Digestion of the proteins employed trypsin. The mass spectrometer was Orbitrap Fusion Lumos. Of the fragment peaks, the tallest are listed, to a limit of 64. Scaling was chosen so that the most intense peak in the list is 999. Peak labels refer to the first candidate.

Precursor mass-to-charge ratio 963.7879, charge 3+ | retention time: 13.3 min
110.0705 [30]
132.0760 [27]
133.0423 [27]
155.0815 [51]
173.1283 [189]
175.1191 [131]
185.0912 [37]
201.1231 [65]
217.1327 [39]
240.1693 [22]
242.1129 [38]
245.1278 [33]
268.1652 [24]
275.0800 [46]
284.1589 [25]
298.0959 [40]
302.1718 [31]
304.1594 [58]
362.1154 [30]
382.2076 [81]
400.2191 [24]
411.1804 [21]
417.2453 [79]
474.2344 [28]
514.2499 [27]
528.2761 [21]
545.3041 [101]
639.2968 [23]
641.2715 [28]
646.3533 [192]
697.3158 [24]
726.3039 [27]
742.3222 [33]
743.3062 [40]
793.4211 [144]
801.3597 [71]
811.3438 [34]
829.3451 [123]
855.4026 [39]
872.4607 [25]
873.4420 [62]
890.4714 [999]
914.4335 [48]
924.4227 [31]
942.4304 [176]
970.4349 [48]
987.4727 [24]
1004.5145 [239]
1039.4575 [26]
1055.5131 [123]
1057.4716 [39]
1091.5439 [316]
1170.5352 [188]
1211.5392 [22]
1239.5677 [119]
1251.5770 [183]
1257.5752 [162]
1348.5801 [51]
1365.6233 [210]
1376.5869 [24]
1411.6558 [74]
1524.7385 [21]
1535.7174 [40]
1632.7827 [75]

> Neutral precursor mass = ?
Neutral mass = 3 × (m/z − 1.00728) = 2888.342 Da.

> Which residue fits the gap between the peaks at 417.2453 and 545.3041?
The gap equals 128.0588 and corresponds to glutamine (Q), which has a residue mass of 128.0586.

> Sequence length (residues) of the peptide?
25 residues in total.

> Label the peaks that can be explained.
175.1191: y1 +R; 304.1594: y2 +E; 417.2453: y3 +L; 545.3041: y4 +Q; 646.3533: y5 +T; 793.4211: y6 +F; 890.4714: y7 +P; 1004.5145: y8 +N; 1091.5439: y9 +S; 1251.5770: y10 +C[Carbamidomethyl]; 1365.6233: y11 +N; 1535.7174: y13 +GL; 1632.7827: y14 +P; 201.1231: b2 +SL; 302.1718: b3 +T; 829.3451: b7; 942.4304: b8 +L; 1055.5131: b9 +L; 1170.5352: b10 +D; 1257.5752: b11 +S; 1411.6558: b13 +PG; 1524.7385: b14 +L; 400.2191: y3-NH3; 528.2761: y4-NH3; 872.4607: y7-H2O; 873.4420: y7-NH3; 987.4727: y8-NH3; 1348.5801: y11-NH3; 284.1589: b3-H2O; 514.2499: b5-H2O; 811.3438: b7-H2O; 924.4227: b8-H2O; 1239.5677: b11-H2O; 697.3158: b13-H2O^2; 173.1283: a2; 801.3597: a7; 914.4335: a8; 155.0815: int. PG; 185.0912: int. SP; 217.1327: int. PF-CO; 242.1129: int. SPG; 245.1278: int. PF; 268.1652: int. PGL; 275.0800: int. NC[Carbamidomethyl]; 298.0959: int. C[Carbamidomethyl]H; 362.1154: int. NC[Carbamidomethyl]S; 382.2076: int. PGLN; 411.1804: int. C[Carbamidomethyl]HL; 474.2344: int. PFTQ; 110.0705: imm(H); 133.0423: imm(C(cam))

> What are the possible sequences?
SLTTEC[Carbamidomethyl]HLLDSPGLNC[Carbamidomethyl]SNPFTQLER [0.99]

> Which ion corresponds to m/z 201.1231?
m/z: 201.1231 | Ion: b2 | Description: the first 2 residues (SL), charge 1+

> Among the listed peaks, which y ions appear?
y1, y2, y3, y4, y5, y6, y7, y8, y9, y10, y11, y13 and y14.